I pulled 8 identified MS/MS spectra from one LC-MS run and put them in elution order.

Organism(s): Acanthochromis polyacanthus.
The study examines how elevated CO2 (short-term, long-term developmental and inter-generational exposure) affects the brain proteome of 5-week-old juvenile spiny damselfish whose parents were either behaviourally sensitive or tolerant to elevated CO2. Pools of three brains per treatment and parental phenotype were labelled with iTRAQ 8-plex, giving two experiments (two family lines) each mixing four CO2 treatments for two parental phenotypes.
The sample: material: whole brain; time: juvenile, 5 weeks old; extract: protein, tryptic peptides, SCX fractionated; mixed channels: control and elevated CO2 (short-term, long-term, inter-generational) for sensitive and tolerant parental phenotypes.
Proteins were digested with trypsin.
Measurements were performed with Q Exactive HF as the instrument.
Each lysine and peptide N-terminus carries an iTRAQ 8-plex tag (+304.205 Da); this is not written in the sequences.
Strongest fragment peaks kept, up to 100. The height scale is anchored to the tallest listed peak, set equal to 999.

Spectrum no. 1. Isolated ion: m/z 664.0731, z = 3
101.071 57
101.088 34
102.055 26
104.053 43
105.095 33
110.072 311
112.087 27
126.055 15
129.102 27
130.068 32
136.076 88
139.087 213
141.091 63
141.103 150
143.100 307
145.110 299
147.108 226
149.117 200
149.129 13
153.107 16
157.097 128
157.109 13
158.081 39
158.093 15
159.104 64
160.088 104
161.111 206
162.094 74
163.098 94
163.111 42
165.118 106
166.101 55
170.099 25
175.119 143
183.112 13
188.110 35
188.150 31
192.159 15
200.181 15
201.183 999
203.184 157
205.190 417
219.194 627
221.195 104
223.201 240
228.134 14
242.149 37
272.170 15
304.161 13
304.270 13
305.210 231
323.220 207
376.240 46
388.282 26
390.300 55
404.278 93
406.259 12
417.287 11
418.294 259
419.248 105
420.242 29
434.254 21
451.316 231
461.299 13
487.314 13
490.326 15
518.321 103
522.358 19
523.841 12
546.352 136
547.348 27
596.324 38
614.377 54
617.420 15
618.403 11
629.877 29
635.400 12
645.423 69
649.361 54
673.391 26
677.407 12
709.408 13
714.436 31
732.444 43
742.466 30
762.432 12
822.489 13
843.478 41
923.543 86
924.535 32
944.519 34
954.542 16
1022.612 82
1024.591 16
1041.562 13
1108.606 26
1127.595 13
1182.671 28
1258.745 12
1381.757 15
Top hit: IQVSPDKYK (prob. 90%)
Theoretical neutral mass: 1989.2027 Da | Precursor error: -2.6 ppm | Matched intensity: 16% | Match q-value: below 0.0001 | Species: Acanthochromis polyacanthus | Residues whose order the peaks leave open: P5-D6
Fragment annotation: 101.071 Q immonium, 136.076 Y immonium, 305.210 whole tag, 390.300 a1, 418.294 b1, 451.316 y1, 523.841 y3++, 546.352 b2, 614.377 y2, 617.420 a3, 629.877 y5++, 645.423 b3, 673.391 y6++, 714.436 b4-H2O, 732.444 b4, 944.519 b6, 1258.745 y5

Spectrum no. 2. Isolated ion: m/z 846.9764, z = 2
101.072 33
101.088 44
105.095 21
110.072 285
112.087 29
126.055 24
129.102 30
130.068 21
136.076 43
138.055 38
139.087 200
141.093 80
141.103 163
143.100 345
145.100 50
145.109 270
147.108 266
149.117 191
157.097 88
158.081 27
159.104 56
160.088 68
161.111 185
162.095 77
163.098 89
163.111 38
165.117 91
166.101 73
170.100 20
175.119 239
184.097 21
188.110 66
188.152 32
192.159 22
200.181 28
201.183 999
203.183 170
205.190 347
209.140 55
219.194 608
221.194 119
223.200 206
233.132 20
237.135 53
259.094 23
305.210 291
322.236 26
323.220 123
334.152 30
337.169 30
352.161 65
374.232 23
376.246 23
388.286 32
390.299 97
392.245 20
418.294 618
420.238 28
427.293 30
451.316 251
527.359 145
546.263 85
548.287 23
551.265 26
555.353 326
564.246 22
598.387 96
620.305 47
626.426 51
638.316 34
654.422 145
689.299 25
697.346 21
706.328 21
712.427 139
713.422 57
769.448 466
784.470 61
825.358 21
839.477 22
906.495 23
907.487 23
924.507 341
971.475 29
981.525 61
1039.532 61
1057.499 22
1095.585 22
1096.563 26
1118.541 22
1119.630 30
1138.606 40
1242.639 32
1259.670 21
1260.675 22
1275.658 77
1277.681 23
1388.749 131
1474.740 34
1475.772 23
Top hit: LHVDPDNFK (prob. 99%)
Theoretical neutral mass: 1691.9456 Da | Precursor error: -4.4 ppm | Matched intensity: 35% | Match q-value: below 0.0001 | Residues whose order the peaks leave open: P5-D6
Fragment annotation: 110.072 H immonium, 305.210 whole tag, 352.161 HVD internal, 390.299 a1, 418.294 b1, 451.316 y1, 527.359 a2, 548.287 b7++, 555.353 b2, 598.387 y2, 626.426 a3, 654.422 b3, 712.427 y3, 769.448 b4, 906.495 y5-H2O, 907.487 y5-NH3, 924.507 y5, 981.525 b6, 1039.532 y6, 1138.606 y7, 1242.639 b8, 1275.658 y8

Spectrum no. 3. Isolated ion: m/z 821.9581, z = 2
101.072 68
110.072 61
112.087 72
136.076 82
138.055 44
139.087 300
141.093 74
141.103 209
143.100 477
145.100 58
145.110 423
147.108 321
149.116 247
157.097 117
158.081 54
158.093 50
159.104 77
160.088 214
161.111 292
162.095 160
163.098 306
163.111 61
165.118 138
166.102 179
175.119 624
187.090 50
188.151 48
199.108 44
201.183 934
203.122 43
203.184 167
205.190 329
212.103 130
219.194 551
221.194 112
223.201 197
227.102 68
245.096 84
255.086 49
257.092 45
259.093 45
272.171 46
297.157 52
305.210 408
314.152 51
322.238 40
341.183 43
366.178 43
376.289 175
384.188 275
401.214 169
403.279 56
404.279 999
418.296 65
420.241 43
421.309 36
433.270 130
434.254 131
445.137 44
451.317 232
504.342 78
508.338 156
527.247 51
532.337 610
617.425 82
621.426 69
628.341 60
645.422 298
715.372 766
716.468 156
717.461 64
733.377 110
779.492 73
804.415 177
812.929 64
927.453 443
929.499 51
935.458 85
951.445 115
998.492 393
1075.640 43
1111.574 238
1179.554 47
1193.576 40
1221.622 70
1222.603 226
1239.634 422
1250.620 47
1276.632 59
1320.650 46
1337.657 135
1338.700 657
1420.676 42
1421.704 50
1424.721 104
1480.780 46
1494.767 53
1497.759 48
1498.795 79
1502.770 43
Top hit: VQIAPDSGGLPER (prob. 99%)
Theoretical neutral mass: 1641.8993 Da | Precursor error: +1.4 ppm | Matched intensity: 40% | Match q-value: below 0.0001 | Species: Acanthochromis polyacanthus | Residues whose order the peaks leave open: P5-D6, G8-L10, P11-E12
Fragment annotation: 101.072 Q immonium, 112.087 R-NH3 immonium, 158.093 y1-NH3, 175.119 y1, 305.210 whole tag, 376.289 a1, 384.188 y3-NH3, 401.214 y3, 404.279 b1, 504.342 a2, 527.247 PDSGGL internal, 532.337 b2, 617.425 a3, 628.341 y6, 645.422 b3, 715.372 y7, 716.468 b4, 927.453 y9, 998.492 y10, 1111.574 y11, 1221.622 y12-H2O, 1222.603 y12-NH3, 1239.634 y12

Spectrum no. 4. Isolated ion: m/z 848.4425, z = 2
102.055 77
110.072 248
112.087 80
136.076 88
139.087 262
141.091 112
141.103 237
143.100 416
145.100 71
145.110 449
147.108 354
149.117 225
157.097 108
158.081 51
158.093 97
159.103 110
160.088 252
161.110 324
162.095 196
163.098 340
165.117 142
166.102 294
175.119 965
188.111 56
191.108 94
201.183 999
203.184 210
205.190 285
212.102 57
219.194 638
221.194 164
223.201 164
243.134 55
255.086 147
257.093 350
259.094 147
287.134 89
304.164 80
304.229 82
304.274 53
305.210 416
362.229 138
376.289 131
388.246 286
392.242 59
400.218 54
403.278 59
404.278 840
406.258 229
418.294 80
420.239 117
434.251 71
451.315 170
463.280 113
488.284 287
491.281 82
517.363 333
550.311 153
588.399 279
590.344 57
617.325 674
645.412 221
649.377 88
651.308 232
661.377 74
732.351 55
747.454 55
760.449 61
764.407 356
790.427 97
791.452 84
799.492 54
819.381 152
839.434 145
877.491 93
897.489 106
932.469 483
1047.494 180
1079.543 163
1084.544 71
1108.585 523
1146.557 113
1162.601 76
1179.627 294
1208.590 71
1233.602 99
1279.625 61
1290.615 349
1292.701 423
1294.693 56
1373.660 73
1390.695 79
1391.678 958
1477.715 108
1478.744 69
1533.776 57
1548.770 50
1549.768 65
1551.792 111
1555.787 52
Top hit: TGSVDISDEALER (prob. 90%)
Theoretical neutral mass: 1694.8630 Da | Precursor error: +4.4 ppm | Matched intensity: 28% | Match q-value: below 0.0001 | Species: Acanthochromis polyacanthus | Residues whose order the peaks leave open: none
Fragment annotation: 102.055 E immonium, 112.087 R-NH3 immonium, 158.093 y1-NH3, 175.119 y1, 287.134 y2-NH3, 304.164 y2, 305.210 whole tag, 400.218 y3-NH3, 406.258 b1, 463.280 b2, 488.284 y4, 550.311 b3, 617.325 y5, 649.377 b4, 732.351 y6, 764.407 b5, 819.381 y7, 839.434 p-H2O++, 877.491 b6, 932.469 y8, 1047.494 y9, 1079.543 b8, 1146.557 y10, 1208.590 b9, 1233.602 y11, 1279.625 b10, 1290.615 y12

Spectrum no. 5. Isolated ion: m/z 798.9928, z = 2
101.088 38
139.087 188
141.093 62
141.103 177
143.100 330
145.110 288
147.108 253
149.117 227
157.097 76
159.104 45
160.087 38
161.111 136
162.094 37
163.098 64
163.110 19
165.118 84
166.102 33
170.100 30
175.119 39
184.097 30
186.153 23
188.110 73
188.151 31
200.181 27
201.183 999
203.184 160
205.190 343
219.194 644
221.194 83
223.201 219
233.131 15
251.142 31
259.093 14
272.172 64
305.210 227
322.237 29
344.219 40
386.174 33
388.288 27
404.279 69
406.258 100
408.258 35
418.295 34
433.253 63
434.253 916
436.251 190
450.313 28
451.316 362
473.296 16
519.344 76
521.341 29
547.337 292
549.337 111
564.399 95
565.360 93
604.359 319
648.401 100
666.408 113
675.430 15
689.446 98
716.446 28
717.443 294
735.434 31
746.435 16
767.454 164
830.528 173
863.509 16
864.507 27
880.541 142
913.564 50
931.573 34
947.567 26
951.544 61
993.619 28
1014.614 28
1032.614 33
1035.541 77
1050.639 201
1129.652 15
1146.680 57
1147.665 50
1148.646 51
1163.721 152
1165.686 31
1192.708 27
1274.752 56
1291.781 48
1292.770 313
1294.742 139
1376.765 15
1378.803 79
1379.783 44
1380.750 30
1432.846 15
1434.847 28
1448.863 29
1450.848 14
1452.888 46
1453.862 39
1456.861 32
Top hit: EIGILTTNK (prob. 99%)
Theoretical neutral mass: 1595.9708 Da | Precursor error: +0.2 ppm | Matched intensity: 36% | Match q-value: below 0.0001 | Residues whose order the peaks leave open: none
Fragment annotation: 305.210 whole tag, 406.258 a1, 434.253 b1, 451.316 y1, 519.344 a2, 547.337 b2, 565.360 y2, 604.359 b3, 648.401 y3-H2O, 666.408 y3, 689.446 a4, 717.443 b4, 767.454 y4, 830.528 b5, 863.509 y5-NH3, 880.541 y5, 913.564 b6-H2O, 931.573 b6, 993.619 y6, 1014.614 b7-H2O, 1032.614 b7, 1050.639 y7, 1129.652 b8-NH3, 1163.721 y8
Another precursor seems to contribute: MLVSGAGDIK, 2+, precursor 799.97. Ions: 549.337 b2, 564.399 y2, 735.434 b4, 864.507 y6, 951.544 y7, 1035.541 b8

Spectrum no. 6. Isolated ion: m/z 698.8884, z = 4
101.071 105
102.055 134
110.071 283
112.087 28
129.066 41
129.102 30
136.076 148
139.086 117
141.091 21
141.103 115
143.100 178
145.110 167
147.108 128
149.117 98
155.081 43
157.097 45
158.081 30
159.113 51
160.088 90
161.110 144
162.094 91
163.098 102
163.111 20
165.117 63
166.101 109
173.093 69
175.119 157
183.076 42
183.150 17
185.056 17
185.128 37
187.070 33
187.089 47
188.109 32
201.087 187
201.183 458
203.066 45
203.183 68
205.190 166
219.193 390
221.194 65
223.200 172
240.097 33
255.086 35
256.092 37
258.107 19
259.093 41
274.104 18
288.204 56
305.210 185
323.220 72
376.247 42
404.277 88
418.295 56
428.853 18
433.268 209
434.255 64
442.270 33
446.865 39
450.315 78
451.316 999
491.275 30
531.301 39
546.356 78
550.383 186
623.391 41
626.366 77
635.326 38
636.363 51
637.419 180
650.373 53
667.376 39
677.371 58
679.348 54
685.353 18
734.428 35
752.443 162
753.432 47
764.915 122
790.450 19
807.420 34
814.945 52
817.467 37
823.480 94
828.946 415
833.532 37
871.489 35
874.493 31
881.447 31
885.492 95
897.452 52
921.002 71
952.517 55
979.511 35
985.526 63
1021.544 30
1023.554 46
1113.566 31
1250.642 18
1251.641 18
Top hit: QLTEERPLQEQIAEADSVK (prob. 99%)
Theoretical neutral mass: 2791.5177 Da | Precursor error: +2.4 ppm | Matched intensity: 38% | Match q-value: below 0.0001 | Species: Acanthochromis polyacanthus | Residues whose order the peaks leave open: T3-R6, P7-L8, Q9-E10
Fragment annotation: 101.071 Q immonium, 102.055 E immonium, 112.087 R-NH3 immonium, 256.092 ADS-H2O internal, 274.104 ADS internal, 305.210 whole tag, 433.268 b1, 451.316 y1, 531.301 b6++, 546.356 b2, 550.383 y2, 636.363 b8++, 637.419 y3, 734.428 y4-H2O, 752.443 y4, 764.915 b10++, 823.480 y5, 828.946 b11++, 885.492 b12++, 921.002 b13++, 952.517 y6, 985.526 b14++, 1023.554 y7, 1113.566 b17-NH3++

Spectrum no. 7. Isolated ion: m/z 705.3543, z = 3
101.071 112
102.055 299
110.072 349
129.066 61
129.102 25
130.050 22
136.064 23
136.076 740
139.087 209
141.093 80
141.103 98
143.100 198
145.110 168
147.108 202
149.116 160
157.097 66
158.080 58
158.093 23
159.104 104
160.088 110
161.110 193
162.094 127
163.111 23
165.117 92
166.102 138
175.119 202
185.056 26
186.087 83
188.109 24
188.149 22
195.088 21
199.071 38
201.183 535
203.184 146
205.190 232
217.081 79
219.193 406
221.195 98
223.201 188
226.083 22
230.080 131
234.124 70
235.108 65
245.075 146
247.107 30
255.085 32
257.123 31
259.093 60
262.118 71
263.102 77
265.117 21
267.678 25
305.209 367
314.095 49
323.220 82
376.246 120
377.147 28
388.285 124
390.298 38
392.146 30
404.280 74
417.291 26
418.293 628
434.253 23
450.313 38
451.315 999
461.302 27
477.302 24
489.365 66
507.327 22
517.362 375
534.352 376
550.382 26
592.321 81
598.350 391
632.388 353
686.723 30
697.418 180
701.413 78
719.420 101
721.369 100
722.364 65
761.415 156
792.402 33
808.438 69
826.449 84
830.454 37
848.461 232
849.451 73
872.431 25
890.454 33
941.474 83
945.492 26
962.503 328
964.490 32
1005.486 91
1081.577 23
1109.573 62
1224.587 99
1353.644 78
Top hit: LVDSENFDEYM[+15.9949]K (prob. 99%)
Theoretical neutral mass: 2113.0499 Da | Precursor error: -4.2 ppm | Matched intensity: 47% | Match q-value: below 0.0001 | Species: Acanthochromis polyacanthus | Residues whose order the peaks leave open: none
Fragment annotation: 102.055 E immonium, 136.076 Y immonium, 305.209 whole tag, 390.298 a1, 392.146 FDE internal, 418.293 b1, 451.315 y1, 489.365 a2, 517.362 b2, 534.352 y2-CH4SO, 598.350 y2, 632.388 b3, 697.418 y3-CH4SO, 701.413 b4-H2O, 719.420 b4, 761.415 y3, 830.454 b5-H2O, 848.461 b5, 890.454 y4, 962.503 b6, 1005.486 y5, 1081.577 a7, 1109.573 b7, 1224.587 b8, 1353.644 b9

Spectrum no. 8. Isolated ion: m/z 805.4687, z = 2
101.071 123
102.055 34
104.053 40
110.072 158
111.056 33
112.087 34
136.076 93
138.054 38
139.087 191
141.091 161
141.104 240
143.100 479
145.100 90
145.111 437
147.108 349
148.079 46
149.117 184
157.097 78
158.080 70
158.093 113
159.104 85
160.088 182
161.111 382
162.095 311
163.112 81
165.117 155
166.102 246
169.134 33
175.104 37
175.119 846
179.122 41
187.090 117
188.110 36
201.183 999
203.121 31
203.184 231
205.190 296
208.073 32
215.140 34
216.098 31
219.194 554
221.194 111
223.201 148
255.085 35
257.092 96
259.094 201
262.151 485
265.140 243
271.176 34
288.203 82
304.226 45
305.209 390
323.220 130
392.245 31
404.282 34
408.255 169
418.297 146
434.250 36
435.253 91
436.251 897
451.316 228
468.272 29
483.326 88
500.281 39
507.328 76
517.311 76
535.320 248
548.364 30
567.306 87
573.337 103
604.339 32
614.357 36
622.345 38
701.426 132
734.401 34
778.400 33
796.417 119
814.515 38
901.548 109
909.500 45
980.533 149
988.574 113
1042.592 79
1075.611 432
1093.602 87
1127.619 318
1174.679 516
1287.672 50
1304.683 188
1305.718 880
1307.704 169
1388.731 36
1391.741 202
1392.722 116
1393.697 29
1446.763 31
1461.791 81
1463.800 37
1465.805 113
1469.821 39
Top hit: MVSSSIAIQTIR (prob. 99%)
Theoretical neutral mass: 1608.9176 Da | Precursor error: +3.3 ppm | Matched intensity: 33% | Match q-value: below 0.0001 | Species: Acanthochromis polyacanthus | Residues whose order the peaks leave open: Q9-T10
Fragment annotation: 101.071 Q immonium, 104.053 M immonium, 112.087 R-NH3 immonium, 158.093 y1-NH3, 175.119 y1, 271.176 y2-NH3, 288.203 y2, 408.255 a1, 436.251 b1, 500.281 y4-NH3, 507.328 a2, 517.311 y4, 535.320 b2, 604.339 b3-H2O, 622.345 b3, 701.426 y6, 778.400 b5-H2O, 796.417 b5, 814.515 y7, 901.548 y8, 909.500 b6, 980.533 b7, 988.574 y9, 1075.611 y10, 1174.679 y11, 1305.718 b10-NH3